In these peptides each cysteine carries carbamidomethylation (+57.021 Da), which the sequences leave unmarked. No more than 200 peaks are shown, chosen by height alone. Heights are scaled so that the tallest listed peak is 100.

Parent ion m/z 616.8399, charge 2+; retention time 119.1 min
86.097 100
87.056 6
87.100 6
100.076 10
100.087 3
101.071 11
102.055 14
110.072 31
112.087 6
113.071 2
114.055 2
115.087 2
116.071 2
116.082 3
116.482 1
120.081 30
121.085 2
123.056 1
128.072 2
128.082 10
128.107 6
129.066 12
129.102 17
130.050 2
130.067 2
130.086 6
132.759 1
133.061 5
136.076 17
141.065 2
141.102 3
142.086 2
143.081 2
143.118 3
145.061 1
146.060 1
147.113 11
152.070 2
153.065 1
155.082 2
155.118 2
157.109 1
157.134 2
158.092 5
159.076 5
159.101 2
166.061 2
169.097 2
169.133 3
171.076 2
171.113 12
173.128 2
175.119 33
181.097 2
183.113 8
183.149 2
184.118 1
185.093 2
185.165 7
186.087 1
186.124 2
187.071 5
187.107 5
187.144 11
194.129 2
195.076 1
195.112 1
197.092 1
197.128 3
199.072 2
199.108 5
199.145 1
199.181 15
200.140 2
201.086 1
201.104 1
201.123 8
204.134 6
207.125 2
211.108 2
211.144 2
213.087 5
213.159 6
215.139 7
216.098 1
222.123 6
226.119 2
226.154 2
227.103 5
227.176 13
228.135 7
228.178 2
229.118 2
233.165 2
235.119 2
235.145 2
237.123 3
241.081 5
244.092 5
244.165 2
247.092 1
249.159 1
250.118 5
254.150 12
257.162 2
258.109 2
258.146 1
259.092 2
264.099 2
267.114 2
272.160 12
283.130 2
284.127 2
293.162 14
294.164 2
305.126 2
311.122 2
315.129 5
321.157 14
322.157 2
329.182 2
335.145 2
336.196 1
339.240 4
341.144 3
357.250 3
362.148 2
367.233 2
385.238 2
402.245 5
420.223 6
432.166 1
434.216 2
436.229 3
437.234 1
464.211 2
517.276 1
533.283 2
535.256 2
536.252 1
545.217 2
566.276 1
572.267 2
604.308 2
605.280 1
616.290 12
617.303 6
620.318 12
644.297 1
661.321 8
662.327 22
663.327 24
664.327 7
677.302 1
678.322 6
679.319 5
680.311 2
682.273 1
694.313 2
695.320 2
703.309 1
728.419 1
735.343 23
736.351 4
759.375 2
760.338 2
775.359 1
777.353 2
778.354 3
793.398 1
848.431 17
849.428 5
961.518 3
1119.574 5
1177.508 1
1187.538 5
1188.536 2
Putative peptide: IGTLLDSVVCR - 99%
Molecular formula: C52H93N15O17S
Precursor error: +4.7 ppm
Intensity explained: 29%
Cleavages seen: 10 of 10
Protein match: EKC/KEOPS complex subunit TPRKB (TPRKB, A0A674GRB6)
Measured neutral mass: 1231.665 Da
Residues whose order the peaks leave open: none
Fragment matches:
86.097	imm(L/I)
87.100	imm(L/I) 13C
112.087	imm(R-17)
143.118	a(2)
157.109	y(1)-18
158.092	y(1)-17
171.113	b(2)
175.119	y(1)
244.165	a(3)
254.150	b(3)-18
272.160	b(3)
335.145	y(2)
357.250	a(4)
367.233	b(4)-18
385.238	b(4)
434.216	y(3)
533.283	y(4)
620.318	y(5)
735.343	y(6)
736.351	y(6) 13C
848.431	y(7)
849.428	y(7) 13C
961.518	y(8)
1119.574	y(10)

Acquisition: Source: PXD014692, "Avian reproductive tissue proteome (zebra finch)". Sample source (organism): Taeniopygia guttata. Recorded for this sample: run type: fraction series; extract: RIPA buffer protein extract, SDS-PAGE in-gel tryptic digest. Protease used: trypsin. Acquisition: HCD on Q Exactive.